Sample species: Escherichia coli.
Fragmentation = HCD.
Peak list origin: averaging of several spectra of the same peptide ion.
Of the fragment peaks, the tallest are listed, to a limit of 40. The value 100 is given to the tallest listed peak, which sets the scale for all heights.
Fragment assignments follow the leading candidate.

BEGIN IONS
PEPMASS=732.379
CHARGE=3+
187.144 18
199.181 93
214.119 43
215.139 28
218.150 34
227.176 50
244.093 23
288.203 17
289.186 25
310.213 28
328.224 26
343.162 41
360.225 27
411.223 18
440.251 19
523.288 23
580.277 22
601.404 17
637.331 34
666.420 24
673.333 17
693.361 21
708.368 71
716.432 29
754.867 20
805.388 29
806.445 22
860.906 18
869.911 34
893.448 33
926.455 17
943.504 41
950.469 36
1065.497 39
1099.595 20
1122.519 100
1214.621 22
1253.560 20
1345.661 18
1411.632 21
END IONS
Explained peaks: 601.404 = y5, 716.432 = y6 +N(+0.98), 637.331 = y11-H2O^2
First choice: DGIFVEDKESPYVN(+0.98)LIVTR, probability 60% or something unlisted, probability 40%